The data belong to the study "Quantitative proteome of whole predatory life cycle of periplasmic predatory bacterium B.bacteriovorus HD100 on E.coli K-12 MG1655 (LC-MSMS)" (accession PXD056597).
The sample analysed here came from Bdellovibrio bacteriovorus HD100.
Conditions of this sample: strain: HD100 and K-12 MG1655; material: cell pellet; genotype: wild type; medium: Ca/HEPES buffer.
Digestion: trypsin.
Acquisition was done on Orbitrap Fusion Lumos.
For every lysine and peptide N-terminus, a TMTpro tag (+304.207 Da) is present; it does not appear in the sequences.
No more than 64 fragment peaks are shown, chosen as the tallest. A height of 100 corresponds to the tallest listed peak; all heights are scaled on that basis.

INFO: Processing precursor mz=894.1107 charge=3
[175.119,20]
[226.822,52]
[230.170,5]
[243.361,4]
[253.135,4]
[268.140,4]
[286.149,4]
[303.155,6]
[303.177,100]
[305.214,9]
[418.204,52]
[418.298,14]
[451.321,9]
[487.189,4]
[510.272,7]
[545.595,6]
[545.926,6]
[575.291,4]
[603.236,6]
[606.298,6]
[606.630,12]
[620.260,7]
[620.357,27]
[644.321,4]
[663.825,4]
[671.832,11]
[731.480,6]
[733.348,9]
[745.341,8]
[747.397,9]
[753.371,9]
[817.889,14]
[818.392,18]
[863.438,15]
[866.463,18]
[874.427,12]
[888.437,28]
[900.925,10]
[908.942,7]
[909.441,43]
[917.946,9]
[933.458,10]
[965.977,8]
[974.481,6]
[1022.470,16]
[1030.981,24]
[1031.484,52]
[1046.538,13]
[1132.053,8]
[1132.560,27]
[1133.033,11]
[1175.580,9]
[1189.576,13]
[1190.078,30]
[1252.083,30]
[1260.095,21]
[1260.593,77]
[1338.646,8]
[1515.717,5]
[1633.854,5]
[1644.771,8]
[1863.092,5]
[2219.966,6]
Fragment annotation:
- y1, 175.119
- y3-17, 286.149
- y3, 303.177
- intact tag, 305.214
- y4, 418.204
- b1, 418.298
- EGHY internal, 487.189
- b6(2+), 510.272
- y6-17, 603.236
- y6, 620.260
- b3, 620.357
- b9(2+), 671.832
- y7, 733.348
- b10(2+), 753.371
- b11(2+), 817.889
- b11(2+) iso1, 818.392
- b5, 863.438
- b12(2+), 874.427
- parent-17(3+), 888.437
- y16-17(2+), 900.925
- b13-18(2+), 908.942
- y16(2+), 909.441
- b13(2+), 917.946
- y9, 933.458
- b14-17(2+), 965.977
- b14(2+), 974.481
- y18-17(2+), 1022.470
- y18(2+), 1030.981
- y18(2+) iso1, 1031.484
- y10, 1046.538
- b17(2+), 1132.053
- y11, 1175.580
- b18(2+), 1189.576
- b18(2+) iso1, 1190.078
- y12, 1338.646
- y14-17, 1515.717
- y15-17, 1644.771
Best hit: LSDQDREGHYEISLLSDDGAR (confidence 0.99)
Elemental formula: C106[13C]7H179N31[15N]2O42 | Monoisotopic mass: 2679.3061 Da | Mass error: +1.6 ppm | Matched intensity: 65% | Cleavages seen: 14 of 20 | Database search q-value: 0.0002 | Taxon: Bdellovibrio bacteriovorus | Observed mass: 2679.310 Da | Stretches of unproven order: S2-D3, Q4-D5, E7-H9, S16-D17, G19-A20